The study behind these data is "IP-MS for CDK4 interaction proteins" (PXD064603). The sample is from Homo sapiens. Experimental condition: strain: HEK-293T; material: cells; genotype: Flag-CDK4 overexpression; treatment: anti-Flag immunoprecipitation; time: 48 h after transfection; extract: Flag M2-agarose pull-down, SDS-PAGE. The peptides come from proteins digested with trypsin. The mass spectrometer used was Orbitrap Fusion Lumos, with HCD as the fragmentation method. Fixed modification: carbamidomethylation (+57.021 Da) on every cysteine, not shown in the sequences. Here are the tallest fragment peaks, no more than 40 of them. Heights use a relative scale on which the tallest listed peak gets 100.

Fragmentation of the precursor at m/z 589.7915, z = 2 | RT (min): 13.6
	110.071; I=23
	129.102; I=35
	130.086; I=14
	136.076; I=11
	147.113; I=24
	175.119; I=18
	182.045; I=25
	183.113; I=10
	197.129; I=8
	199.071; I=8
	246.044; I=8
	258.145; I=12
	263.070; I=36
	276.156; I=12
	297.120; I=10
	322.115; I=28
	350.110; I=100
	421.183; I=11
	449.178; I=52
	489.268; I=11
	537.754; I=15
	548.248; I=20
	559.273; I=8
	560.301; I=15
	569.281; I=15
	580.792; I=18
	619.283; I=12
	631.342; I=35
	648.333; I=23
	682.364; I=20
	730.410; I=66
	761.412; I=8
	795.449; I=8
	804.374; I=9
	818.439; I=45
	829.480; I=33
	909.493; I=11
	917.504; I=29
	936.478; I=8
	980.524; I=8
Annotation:
imm H	110.071
y1-H2O+	129.102
y1-NH3+	130.086
y1+	147.113
y2-H2O+	258.145
y2+	276.156
a3+	322.115
b3+	350.110
a4+	421.183
b4+	449.178
y5+	489.268
b5+	548.248
y6+	560.301
parent-H2O++	580.792
b6+	619.283
y7+	631.342
y8+	730.410
y9+	829.480
Proposed peptides:
  DN(-nh3)HVVAAGGVEK (confidence 0.70)
Precursor neutral mass: 1177.568 Da